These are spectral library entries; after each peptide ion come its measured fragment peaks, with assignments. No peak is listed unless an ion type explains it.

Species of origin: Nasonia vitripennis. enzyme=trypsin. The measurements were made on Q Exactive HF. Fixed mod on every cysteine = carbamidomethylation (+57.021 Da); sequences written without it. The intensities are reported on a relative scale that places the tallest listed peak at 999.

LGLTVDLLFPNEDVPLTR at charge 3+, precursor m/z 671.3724
143.118	128	a(2)
171.112	69	b(2)
175.119	241	y(1)
243.654	148	y(4)^2+
316.149	108	internal TVD
328.184	116	internal VDL
341.143	123	internal PNE
342.201	125	internal DLL
456.169	192	internal PNED
486.304	999	y(4)
520.770	371	y(9)^2+
581.328	130	b(6)-H2O
585.370	384	y(5)
594.304	142	y(10)^2+
599.331	64	b(6)
694.415	227	b(7)-H2O
700.395	365	y(6)
712.413	160	b(7)
829.446	278	y(7)
943.483	307	y(8)
1023.510	165	y(9)-NH3
1040.532	618	y(9)
1187.607	117	y(10)
Assignment confidence: 0.99

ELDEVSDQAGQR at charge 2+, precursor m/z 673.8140
102.055	214	a(1)
175.119	257	y(1)
201.122	68	internal LD-CO
215.139	434	a(2)
225.122	139	b(2)-H2O
229.117	67	internal LD
243.134	116	b(2)
245.077	404	internal DE
340.150	215	b(3)-H2O
344.145	56	internal DEV
358.158	133	b(3)
360.196	60	y(3)
431.234	64	y(4)
469.191	168	b(4)-H2O
487.203	74	b(4)
559.293	197	y(5)
744.331	52	y(7)-NH3
761.351	999	y(7)
860.419	431	y(8)
989.459	180	y(9)
1104.487	341	y(10)
Assignment confidence: 0.99

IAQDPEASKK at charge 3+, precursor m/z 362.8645
84.045	80	imm. E-H2O
84.082	502	imm. K-NH3
86.097	999	imm. L/I
88.040	74	imm. D
101.071	30	imm. Q
102.055	133	imm. E
129.102	743	y(1)-H2O
130.086	120	y(1)-NH3
147.113	227	y(1)
157.133	129	a(2)
185.128	88	b(2)
275.206	28	y(2)
315.128	92	internal AQD
330.188	114	y(6)^2+
428.211	30	b(4)
433.276	132	y(4)
442.727	59	y(8)-H2O^2+
443.221	82	y(8)-NH3^2+
487.250	30	y(9)^2+
659.373	276	y(6)
774.395	131	y(7)
Assignment confidence: 0.99

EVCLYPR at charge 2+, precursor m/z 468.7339
70.066	189	imm. P
72.081	242	imm. V
84.045	66	imm. E-H2O
86.097	776	imm. L/I
102.055	101	a(1)
133.043	841	imm. C(cam)
136.075	172	imm. Y
158.092	23	y(1)-NH3
175.119	313	y(1)
201.123	863	a(2)
211.107	181	b(2)-H2O
229.121	99	b(2)
246.126	304	internal CL-CO
255.144	209	y(2)-NH3
272.171	773	y(2)
274.122	136	internal CL
346.169	26	y(5)-NH3^2+
354.677	198	y(5)^2+
371.138	659	b(3)-H2O
418.211	32	y(3)-NH3
435.234	999	y(3)
548.318	735	y(4)
708.348	816	y(5)
Assignment confidence: 0.99